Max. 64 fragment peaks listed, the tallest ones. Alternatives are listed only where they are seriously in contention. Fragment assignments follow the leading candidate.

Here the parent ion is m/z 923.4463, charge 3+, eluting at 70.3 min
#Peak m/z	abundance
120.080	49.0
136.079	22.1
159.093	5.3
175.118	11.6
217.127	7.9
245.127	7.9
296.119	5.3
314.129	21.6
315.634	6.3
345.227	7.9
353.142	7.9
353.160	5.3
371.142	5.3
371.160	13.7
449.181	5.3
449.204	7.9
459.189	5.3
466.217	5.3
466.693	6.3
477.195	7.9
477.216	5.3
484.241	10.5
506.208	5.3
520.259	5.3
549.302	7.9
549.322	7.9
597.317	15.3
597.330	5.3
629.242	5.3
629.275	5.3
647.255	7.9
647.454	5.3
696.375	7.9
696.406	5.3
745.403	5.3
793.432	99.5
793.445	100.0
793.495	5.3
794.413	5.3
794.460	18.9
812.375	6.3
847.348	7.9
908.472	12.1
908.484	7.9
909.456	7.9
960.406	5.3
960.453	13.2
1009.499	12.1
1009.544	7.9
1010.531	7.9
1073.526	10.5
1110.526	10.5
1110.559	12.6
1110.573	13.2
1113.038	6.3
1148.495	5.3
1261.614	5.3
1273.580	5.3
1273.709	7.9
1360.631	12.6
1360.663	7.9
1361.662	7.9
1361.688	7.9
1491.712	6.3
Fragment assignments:
mz,ion
175.118,y1
345.227,y3
549.322,y5
696.375,y6
793.432,y7
908.472,y8
1009.499,y9
1110.559,y10
1273.580,y11
1360.663,y12
1148.495,b11
1261.614,b12
647.255,b6-H2O
296.119,internal PTD-H2O
314.129,internal PTD
371.160,internal PGSE
477.195,internal PTDY
484.241,internal PGSEL
520.259,internal PFGFA
597.330,internal PGSELI
120.080,Imm-F
1361.662,y12 iso1
1361.688,y12 iso1
Candidate sequences: {"STPTDYPGSELIFSYTTDPFGFAVR": 0.99}
Calculated mass: 2767.3017 Da
Backbone bonds with an ion: 12 of 24
Measured neutral mass: 2767.317 Da
Specificity: one end was not made by the enzyme
Residues whose order the peaks leave open: S1-L11, G21-F22, A23-V24

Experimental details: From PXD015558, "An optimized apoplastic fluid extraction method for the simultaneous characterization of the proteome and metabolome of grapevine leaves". The sample originates from Vitis vinifera. Proteins were subjected to digestion with trypsin. Instrument of acquisition: TripleTOF 6600.